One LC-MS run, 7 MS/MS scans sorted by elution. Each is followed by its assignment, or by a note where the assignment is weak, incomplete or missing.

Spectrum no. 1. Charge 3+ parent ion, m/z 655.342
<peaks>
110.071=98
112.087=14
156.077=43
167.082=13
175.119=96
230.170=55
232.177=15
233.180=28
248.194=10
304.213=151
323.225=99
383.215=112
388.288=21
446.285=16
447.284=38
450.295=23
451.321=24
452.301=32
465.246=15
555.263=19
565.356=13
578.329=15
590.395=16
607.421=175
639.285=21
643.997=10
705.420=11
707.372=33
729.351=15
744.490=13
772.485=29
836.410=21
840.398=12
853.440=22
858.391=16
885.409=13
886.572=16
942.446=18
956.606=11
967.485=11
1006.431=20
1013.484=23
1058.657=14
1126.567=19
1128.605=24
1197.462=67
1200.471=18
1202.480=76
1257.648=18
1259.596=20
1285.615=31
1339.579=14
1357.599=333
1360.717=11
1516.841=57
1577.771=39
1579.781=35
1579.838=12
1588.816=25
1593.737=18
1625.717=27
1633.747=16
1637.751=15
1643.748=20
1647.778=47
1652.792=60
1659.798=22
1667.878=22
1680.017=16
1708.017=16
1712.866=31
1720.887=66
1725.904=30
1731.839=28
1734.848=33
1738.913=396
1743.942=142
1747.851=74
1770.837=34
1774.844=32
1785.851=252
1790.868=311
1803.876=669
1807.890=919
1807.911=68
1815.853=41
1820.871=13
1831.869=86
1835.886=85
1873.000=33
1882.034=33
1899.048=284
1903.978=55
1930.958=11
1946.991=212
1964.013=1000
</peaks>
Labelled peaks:
mz,ion
112.087,imm R-NH3
175.119,y1
304.213,y2^2+
465.246,b1
578.329,b2
590.395,y2-NH3
607.421,y2
707.372,b3
836.410,b4
1128.605,y7
1257.648,y8
1339.579,b9-H2O
1357.599,b9
1964.013,precursor
Best hit: [+304.2071]-C[+57.0215]LEENNGVDK[+304.2071]R with a sodium ion in place of a proton (+21.982 Da) (unlocalised) (30%); [+304.2071]-C[+57.0215]IEENNGVDK[+304.2071]R and a sodium ion in place of a proton (+21.982 Da), position not fixed by the fragments (5%)
Mass alone cannot separate the I and L versions.

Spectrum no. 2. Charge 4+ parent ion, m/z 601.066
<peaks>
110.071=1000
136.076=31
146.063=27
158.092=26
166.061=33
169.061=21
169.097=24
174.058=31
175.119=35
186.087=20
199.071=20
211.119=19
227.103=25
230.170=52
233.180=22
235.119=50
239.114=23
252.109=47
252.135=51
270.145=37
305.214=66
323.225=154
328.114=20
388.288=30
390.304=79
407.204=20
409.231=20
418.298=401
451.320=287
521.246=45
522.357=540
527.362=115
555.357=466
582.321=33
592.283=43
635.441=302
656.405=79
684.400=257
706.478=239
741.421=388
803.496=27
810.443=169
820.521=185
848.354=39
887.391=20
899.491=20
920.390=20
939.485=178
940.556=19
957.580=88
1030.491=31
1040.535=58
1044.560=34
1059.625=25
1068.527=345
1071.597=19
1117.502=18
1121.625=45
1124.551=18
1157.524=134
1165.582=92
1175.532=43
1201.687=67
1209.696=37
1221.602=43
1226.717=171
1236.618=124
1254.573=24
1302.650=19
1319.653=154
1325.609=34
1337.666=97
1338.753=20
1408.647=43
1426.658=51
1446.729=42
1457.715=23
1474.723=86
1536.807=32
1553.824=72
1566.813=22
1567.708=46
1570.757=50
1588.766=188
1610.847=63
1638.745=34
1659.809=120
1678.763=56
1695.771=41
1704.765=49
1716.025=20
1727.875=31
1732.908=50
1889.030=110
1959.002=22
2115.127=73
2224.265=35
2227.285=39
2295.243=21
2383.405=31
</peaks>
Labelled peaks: none made
Best hit: no reliable match

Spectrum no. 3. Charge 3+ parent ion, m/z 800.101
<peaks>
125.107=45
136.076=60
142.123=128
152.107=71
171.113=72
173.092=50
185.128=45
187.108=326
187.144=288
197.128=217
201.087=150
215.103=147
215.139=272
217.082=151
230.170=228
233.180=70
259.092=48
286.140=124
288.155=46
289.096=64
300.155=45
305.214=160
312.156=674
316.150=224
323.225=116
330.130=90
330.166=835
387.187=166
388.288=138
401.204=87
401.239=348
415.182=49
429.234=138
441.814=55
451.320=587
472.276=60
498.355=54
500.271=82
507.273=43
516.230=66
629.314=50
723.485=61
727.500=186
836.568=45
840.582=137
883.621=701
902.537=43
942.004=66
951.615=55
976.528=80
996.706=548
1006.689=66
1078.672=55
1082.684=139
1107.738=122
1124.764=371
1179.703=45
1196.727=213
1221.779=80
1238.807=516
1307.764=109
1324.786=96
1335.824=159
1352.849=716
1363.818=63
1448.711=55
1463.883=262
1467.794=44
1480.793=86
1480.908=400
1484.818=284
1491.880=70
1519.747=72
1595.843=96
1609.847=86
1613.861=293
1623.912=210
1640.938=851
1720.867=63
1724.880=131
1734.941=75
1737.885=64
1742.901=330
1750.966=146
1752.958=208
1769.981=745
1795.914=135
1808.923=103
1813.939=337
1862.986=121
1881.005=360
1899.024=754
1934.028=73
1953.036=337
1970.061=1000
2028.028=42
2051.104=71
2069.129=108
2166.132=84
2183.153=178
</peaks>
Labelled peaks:
mz,ion
171.113,internal VA
173.092,internal AE-CO
187.108,internal DV-CO
187.144,a2
197.128,b2-H2O
201.087,internal AE
215.103,internal DV
215.139,b2
217.082,internal TD
259.092,internal EE
286.140,internal DVA
289.096,internal C[+57.0215]Q
300.155,internal VAE
305.214,tag ion
312.156,b3-H2O
316.150,internal TDV
330.130,internal AEE
330.166,b3
387.187,internal TDVA
401.239,a4
415.182,internal DVAE
429.234,b4
451.320,y1
472.276,a5
500.271,b5
629.314,b6
883.621,y2
976.528,y11-H2O^2+
996.706,y3
1107.738,y4-NH3
1124.764,y4
1221.779,y5-NH3
1238.807,y5
1335.824,y6-NH3
1352.849,y6
1463.883,y7-NH3
1480.908,y7
1623.912,y8-NH3
1640.938,y8
1752.958,y9-NH3
1769.981,y9
1881.005,y10-H2O
1899.024,y10
1953.036,y11-NH3
1970.061,y11
2051.104,y12-H2O
2069.129,y12
2166.132,y13-H2O
Best hit: LTDVAEEC[+57.0215]QNNQLK[+304.2071]K[+304.2071] (99%)
PTMs: carbamidomethylation on C8, a TMTpro tag on K14 and a TMTpro tag on K15 | Share of listed intensity explained: 72% | Bonds covered: 13 of 14 | From protein: 1-phosphatidylinositol 4,5-bisphosphate phosphodiesterase beta-1 (Plcb1, P10687) | Protein's organism: Rattus norvegicus

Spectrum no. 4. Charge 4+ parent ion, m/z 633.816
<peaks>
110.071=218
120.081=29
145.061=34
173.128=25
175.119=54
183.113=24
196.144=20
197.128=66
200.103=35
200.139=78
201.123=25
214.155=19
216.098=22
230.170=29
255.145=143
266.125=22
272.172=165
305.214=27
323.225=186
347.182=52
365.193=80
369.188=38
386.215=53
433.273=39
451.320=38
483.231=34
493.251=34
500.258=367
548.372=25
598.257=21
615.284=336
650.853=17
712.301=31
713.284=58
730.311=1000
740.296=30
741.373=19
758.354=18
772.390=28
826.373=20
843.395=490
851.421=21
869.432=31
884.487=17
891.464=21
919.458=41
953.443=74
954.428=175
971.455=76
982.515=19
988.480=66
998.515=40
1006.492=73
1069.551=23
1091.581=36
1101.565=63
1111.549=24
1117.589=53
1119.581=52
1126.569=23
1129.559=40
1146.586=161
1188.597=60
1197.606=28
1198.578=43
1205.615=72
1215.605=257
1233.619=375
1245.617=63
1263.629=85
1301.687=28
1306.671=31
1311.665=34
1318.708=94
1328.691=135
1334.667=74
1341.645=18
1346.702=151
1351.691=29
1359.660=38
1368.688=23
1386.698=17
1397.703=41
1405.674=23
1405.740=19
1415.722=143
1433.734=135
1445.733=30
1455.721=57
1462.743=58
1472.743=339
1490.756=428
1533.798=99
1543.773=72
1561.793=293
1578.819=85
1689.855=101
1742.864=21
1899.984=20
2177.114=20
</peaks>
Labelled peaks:
mz,ion
110.071,imm H
120.081,imm F
145.061,internal SG
173.128,internal SL-CO
175.119,y1
183.113,internal SL-H2O
200.103,internal AQ
201.123,internal SL
216.098,internal QS
255.145,y2-NH3
266.125,internal HQ
272.172,y2
305.214,tag ion
369.188,y3-NH3
386.215,y3
483.231,y4-NH3
500.258,y4
598.257,y5-NH3
615.284,y5
712.301,y6-H2O
713.284,y6-NH3
730.311,y6
772.390,b12-H2O^2+
826.373,y7-NH3
843.395,y7
953.443,y8-H2O
954.428,y8-NH3
971.455,y8
1129.559,b7-NH3
1146.586,b7
1205.615,a8
1215.605,b8-H2O
1233.619,b8
1318.708,a9
1328.691,b9-H2O
1346.702,b9
1405.740,a10
1415.722,b10-H2O
1433.734,b10
1472.743,b11-H2O
1490.756,b11
1533.798,a12
1543.773,b12-H2O
1561.793,b12
1689.855,b13
Best hit: [+304.2071]-N[+0.9840]LHQSNFSLSGAQIDDNNPR (55%); [+304.2071]-NLHQSN[+0.9840]FSLSGAQIDDNNPR (40%)
These differ only in where the modification sits.
From protein: Dihydropyrimidinase-related protein 1 (Crmp1, Q62950) | Protein's organism: Rattus norvegicus

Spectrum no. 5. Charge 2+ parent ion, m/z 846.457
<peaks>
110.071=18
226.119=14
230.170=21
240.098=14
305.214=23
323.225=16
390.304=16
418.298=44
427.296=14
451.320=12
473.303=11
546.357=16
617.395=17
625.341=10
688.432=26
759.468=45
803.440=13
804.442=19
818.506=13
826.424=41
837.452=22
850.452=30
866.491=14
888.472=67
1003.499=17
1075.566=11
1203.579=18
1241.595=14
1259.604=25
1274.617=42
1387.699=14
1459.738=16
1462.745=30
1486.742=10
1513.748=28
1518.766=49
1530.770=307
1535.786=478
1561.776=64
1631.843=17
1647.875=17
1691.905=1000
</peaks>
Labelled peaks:
mz,ion
305.214,tag ion
390.304,a1
418.298,b1
451.320,y1
826.424,b5
837.452,precursor-H2O^2+
866.491,y5
1003.499,y6
1203.579,y8
1241.595,b9
1274.617,y9
1691.905,precursor
Best hit: [+304.2071]-LAAEDATNEK[+304.2071] + a sodium ion in place of a proton (+21.982 Da) (site open) (40%)

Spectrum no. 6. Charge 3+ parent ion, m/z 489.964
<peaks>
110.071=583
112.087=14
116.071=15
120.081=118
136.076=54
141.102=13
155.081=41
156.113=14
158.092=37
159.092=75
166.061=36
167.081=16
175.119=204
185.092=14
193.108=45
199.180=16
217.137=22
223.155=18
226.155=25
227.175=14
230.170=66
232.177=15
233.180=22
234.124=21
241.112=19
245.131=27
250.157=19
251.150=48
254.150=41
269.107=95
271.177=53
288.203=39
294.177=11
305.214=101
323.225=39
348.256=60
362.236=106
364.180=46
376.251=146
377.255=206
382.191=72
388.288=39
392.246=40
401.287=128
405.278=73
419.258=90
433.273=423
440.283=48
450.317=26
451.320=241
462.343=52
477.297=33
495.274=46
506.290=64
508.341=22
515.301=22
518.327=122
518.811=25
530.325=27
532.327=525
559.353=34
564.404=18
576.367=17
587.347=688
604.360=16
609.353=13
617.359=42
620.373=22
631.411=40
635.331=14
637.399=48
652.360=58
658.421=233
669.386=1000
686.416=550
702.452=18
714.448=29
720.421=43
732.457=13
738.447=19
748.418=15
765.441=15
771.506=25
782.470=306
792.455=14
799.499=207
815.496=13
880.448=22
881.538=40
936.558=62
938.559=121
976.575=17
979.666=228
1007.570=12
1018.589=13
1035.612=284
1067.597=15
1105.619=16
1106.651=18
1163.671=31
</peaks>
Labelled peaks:
mz,ion
110.071,imm H
112.087,imm R-NH3
155.081,internal PG
158.092,y1-NH3
175.119,y1
199.180,internal LL-CO
217.137,internal ML-CO
223.155,internal IH-CO
227.175,internal LL
241.112,internal HM-CO
245.131,internal ML
251.150,internal IH
254.150,internal PGV
269.107,internal HM
271.177,y2-NH3
288.203,y2
305.214,tag ion
362.236,b1
382.191,internal IHM
401.287,y3
405.278,a2
433.273,b2
495.274,internal IHML
515.301,y4-NH3
530.325,b3
532.327,y4
559.353,a4
587.347,b4
635.331,internal PGVIHM
652.360,y5-NH3
658.421,a5
669.386,y5
686.416,b5
765.441,y6-NH3
771.506,a6
782.470,y6
799.499,b6
881.538,y7
936.558,b7
938.559,y8
1018.589,y9-NH3
1035.612,y9
1067.597,b8
1106.651,y10
Best hit: [+304.2071]-GAPGVIHMLLR (99%)
PTMs: a TMTpro tag on the N-terminus | Share of listed intensity explained: 71% | Bonds covered: 10 of 10 | Specificity: one end was not made by the enzyme

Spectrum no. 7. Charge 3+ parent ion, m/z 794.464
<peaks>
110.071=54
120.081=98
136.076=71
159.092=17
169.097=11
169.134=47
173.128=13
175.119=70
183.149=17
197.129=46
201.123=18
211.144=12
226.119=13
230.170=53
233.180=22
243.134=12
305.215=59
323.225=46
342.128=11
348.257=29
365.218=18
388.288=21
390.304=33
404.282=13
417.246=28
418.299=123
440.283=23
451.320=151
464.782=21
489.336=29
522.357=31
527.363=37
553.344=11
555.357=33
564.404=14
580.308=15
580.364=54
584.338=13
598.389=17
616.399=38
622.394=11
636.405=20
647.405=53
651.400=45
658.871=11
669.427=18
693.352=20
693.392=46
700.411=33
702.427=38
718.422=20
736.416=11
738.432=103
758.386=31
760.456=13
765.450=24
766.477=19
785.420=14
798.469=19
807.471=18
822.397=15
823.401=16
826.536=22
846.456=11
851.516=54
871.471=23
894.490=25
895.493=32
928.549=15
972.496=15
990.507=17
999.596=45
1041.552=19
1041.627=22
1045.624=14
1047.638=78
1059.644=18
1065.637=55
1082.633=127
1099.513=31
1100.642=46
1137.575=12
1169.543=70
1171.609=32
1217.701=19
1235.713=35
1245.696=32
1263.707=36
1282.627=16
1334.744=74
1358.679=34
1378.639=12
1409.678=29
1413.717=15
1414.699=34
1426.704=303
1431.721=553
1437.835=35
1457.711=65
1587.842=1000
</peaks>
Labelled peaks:
mz,ion
110.071,imm H
120.081,imm F
136.076,imm Y
305.215,tag ion
390.304,a1
418.299,b1
451.320,y1
464.782,b5^2+
527.363,a2
555.357,b2
580.364,y2
651.400,y3
658.871,b9-H2O^2+
702.427,b3
738.432,y4
851.516,y5
928.549,b5
999.596,b6
1047.638,y7
1082.633,b7-H2O
1100.642,b7
1235.713,a8
1245.696,b8-H2O
1263.707,b8
1334.744,b9
Best hit: [+304.2071]-IHFP[+15.9949]LATYAPVISAEK[+304.2071] (60%); [+304.2071]-IH[+15.9949]FPLATYAPVISAEK[+304.2071] (10%)
These differ only in where the modification sits.

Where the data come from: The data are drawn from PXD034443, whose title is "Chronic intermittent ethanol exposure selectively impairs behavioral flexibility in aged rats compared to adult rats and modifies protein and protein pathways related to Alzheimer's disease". Species: Rattus norvegicus. Sample details: material: hippocampus; time: young adult (8 weeks old at start); tmt mix: ethanol gavage and water gavage rats; fraction: 19. Peptides were produced with trypsin as the protease. For these measurements the instrument was Q Exactive HF.